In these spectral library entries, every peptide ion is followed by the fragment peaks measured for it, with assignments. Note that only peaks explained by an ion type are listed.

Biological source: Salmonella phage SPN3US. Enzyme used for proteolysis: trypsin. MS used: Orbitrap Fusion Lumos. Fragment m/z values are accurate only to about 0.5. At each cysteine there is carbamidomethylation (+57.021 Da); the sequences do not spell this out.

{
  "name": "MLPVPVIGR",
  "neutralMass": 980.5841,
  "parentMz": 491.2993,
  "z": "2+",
  "peaks": {"541.36": [10000, "y5"], "737.40": [6851, "y7"], "217.21": [4580, "a2"], "271.25": [3533, "y5++"], "640.34": [2177, "y6"], "245.17": [1990, "b2"], "482.37": [1917, "precursor-H2O++"], "369.35": [1666, "y7++"], "342.21": [1401, "b3"], "175.19": [1285, "y1"], "345.29": [1031, "y3"], "328.22": [662, "y3-NH3"], "314.24": [657, "a3"]}
}
Reliability: high, 99%

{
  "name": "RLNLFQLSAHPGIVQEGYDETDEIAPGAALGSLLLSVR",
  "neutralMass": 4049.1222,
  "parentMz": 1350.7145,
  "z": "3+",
  "peaks": {"1180.46": [10000, "b10"], "1253.61": [8076, "y13"], "1254.49": [6411, "y13 13C"], "1181.43": [5386, "b10 13C"], "902.58": [5059, "b16++"], "627.40": [3894, "y13++ or b5-NH3"], "1324.58": [3337, "y14"], "774.00": [3110, "b14++"], "1070.02": [3037, "b19++"], "838.07": [2966, "b15++"], "1043.54": [2534, "b9"], "844.43": [2297, "y8"], "667.71": [2283, "b12++"], "590.80": [2084, "b10++"], "724.24": [2070, "b13++"], "1325.59": [2064, "y14 13C"], "1028.45": [1915, "y10"], "1399.16": [1870, "b25++"], "587.30": [1852, "y5"], "175.13": [1655, "y1"], "361.22": [1573, "y3"], "1307.08": [1436, "b23++"], "972.49": [1328, "b8"], "885.48": [1289, "b7"], "1044.54": [1266, "b9 13C"], "931.12": [1259, "b17++"], "845.28": [1192, "y8 13C"], "1152.51": [1191, "a10"], "1015.53": [1183, "a9"], "1156.60": [1114, "y12"], "1029.40": [986, "y10 13C"], "1243.04": [985, "b22++"], "772.39": [955, "b6"], "639.22": [842, "b11++"], "474.25": [818, "y4"], "787.27": [793, "y7"], "957.43": [692, "y9"]}
}
Reliability: high, 99%